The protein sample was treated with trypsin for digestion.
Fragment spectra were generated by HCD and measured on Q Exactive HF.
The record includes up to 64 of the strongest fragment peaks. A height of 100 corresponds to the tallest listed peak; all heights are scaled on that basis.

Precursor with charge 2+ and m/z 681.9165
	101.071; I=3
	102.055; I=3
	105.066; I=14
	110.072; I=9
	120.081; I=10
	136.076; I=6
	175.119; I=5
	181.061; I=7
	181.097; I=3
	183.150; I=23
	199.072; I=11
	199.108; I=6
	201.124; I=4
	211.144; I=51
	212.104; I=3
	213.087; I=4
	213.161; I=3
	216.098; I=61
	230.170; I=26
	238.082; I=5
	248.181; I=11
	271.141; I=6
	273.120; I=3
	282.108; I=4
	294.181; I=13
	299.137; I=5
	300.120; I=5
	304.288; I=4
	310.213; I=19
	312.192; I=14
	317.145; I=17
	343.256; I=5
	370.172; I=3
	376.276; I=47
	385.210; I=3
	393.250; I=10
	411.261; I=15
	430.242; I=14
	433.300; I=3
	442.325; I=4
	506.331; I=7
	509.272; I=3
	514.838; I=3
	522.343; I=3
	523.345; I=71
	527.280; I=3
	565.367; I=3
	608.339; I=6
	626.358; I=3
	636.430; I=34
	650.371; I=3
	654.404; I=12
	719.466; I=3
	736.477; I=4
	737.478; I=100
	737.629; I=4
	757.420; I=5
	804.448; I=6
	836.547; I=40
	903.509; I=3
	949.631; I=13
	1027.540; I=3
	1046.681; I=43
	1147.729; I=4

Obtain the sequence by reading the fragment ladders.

The precursor appears at m/z 681.9165 with charge 2+; its neutral mass is 1361.818 Da.

y-ion series, C-terminus onward, starting at 19.018 (water plus a proton):
y1 376.276: +357.258 = K(+229.16)
y2 523.345: +147.069 = F
y3 636.430: +113.085 = L/I
y4 737.478: +101.048 = T
y5 836.547: +99.069 = V
y6 949.631: +113.084 = L/I
y7 1046.681: +97.050 = P
y8 1147.729: +101.048 = T
The last y ion falls 215.10 short of MH+, which corresponds to possibly N + T, or Q + S

b series, reading in from the N-terminus, initial value a proton (1.007):
b2 216.098: +215.091 = possibly N + T, or Q + S
b3 317.145: +101.047 = T
b5 527.280: +210.135 = possibly L/I + P
b6 626.358: +99.078 = V

These steps get as far as [215.091 Da]TPLVTLFK(tmt), leaving the gaps open. Read L as L or I.

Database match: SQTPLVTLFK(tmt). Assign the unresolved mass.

- SQ: calculated 215.091, observed 215.091
Total: 1361.812 Da calculated, 1361.818 Da from the precursor.

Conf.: 99%
Assignments: imm Q (101.071) | imm F (120.081) | TP-H2O internal (181.097) | PL-CO internal (183.150) | b2-NH3 (199.072) | TP internal (199.108) | VT internal (201.124) | PL internal (211.144) | LV internal (213.161) | b2 (216.098) | whole tag (230.170) | TPL-H2O internal (294.181) | b3-H2O (299.137) | b3-NH3 (300.120) | PLV internal (310.213) | TPL internal (312.192) | b3 (317.145) | y1 (376.276) | TPLV internal (411.261) | b5-H2O (509.272) | y7-H2O^2+ (514.838) | y2 (523.345) | b5 (527.280) | y8-H2O^2+ (565.367) | b6-H2O (608.339) | b6 (626.358) | y3 (636.430) | y4-H2O (719.466) | y4 (737.478) | y5 (836.547) | y6 (949.631) | y7 (1046.681) | y8 (1147.729)